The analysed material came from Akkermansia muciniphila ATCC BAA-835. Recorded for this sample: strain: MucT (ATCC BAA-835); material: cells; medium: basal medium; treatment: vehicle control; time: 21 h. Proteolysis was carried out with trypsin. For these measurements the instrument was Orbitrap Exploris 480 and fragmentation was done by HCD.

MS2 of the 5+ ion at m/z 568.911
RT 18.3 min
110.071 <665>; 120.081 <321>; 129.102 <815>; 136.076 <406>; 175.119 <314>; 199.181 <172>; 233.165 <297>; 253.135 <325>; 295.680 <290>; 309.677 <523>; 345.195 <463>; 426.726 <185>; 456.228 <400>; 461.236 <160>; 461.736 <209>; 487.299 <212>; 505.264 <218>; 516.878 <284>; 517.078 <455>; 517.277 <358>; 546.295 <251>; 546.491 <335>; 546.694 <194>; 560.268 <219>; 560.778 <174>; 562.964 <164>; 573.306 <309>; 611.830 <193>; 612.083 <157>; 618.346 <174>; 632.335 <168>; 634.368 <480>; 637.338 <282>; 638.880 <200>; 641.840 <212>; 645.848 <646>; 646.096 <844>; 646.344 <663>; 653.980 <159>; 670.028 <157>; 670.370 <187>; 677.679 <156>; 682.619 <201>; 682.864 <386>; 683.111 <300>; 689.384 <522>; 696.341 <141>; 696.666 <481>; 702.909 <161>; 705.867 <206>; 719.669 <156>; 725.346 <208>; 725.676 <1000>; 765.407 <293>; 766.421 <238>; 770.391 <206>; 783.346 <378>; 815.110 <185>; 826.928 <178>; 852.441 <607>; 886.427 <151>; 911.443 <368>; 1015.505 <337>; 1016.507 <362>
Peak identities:
imm H	110.071
b16^3+	646.344
y21^5+ isotope	517.078
y8-NH3 isotope	1016.507
y21^5+ 2nd isotope	517.277
y8-NH3	1015.505
imm F	120.081
y1	175.119
y9^2+	573.306
a2	233.165
y21^5+	516.878
y10^2+	637.338
y12^2+	770.391
y11^2+	705.867
y20^3+	815.110
y13^2+	826.928
y15^3+	632.335
y16^3+	670.028
Interpretation: IFHNALHINKLEHQLQMRHPAHR (prob. 90%)
Modified residues: none; Calculated mass: 2839.5041 Da; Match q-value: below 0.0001; Order not fixed by the main ion series: I1-F2, N4-H7, N9-K10, L15-Q16, M17-H22